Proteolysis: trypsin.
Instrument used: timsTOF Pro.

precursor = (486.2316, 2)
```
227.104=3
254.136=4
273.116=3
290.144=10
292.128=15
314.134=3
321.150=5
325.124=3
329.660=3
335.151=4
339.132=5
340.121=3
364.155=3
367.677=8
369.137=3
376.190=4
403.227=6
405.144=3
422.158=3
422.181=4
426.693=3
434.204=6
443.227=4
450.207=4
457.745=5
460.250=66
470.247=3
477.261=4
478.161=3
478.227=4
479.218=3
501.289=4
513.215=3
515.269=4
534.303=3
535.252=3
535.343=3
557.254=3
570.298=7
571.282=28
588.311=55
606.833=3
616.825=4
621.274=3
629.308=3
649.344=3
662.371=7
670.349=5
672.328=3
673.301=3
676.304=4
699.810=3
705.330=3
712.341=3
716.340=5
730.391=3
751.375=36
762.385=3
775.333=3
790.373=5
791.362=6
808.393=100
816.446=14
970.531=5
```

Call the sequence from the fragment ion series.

Precursor m/z = 486.2316, charge = 2+, neutral mass = 970.449 Da.

The y series goes from the C-terminus, and its starting value is water plus a proton (19.018):
y2 290.144: +271.126 = a gap that could be D + R
y3 403.227: +113.083 = L/I
y4 460.250: +57.023 = G
y5 588.311: +128.061 = Q
y6 751.375: +163.064 = Y
y7 808.393: +57.018 = G
Subtracting the last y ion from MH+: 163.06 = Y

Combined: YGYQGL[gap 271.126]. These steps give only the mass of each gap. I and L are not distinguished.

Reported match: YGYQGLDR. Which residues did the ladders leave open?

DR weighs 271.128, for the gap of 271.126.
Its calculated mass is 970.451 Da, and the precursor gives 970.449.

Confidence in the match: 0.99
Assignments: y2-NH3+ at 273.116, y2+ at 290.144, internal-YQ at 292.128, y6-NH3++ at 367.677, y6++ at 376.190, y3+ at 403.227, y4-NH3+ at 443.227, y4+ at 460.250, y5-H2O+ at 570.298, y5-NH3+ at 571.282, y5+ at 588.311, y6+ at 751.375, y7-H2O+ at 790.373, y7-NH3+ at 791.362, y7+ at 808.393